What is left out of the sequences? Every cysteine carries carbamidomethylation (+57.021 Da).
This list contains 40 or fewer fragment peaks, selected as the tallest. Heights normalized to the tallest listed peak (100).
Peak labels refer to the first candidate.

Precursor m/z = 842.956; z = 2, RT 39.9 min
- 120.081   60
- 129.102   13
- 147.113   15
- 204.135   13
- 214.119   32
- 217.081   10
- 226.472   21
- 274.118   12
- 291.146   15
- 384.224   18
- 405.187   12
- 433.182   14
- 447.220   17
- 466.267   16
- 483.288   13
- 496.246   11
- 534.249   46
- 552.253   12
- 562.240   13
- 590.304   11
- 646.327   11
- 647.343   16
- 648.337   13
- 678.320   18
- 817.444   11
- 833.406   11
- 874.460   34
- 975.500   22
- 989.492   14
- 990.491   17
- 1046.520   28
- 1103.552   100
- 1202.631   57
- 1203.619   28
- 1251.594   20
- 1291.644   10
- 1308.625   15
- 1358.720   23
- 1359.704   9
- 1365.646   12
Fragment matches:
y5	590.304
y7	817.444
y8	874.460
y9	975.500
y11	1103.552
y12	1202.631
y14	1358.720
b2	214.119
b4	384.224
b5	483.288
b5-NH3	466.267
Putative IDs:
- VNIGVVGATGQVGQVMR - 90%
Monoisotopic mass: 1683.9090 Da
Matched intensity: 40%
Cleavages seen: 9 of 16
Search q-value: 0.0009
Stretches of unproven order: V1-N2, G7-A8, Q11-V12, G13-R17

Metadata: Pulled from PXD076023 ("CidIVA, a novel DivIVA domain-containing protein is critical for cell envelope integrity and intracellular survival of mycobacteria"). FLAG immunoprecipitation from cell lysates; reduction with TCEP, alkylation with iodoacetamide, trypsin digestion 16 h at 37 °C, C18 cleanup; LC-MS/MS on Orbitrap, Proteome Discoverer results. Recorded for this sample: organism: Mycobacterium smegmatis; material: cell lysate immunoprecipitate; treatment: anti-FLAG pull-down; time: 12 h growth. Protease: trypsin. Peptides were fragmented with HCD and the spectra were recorded on orbitrap.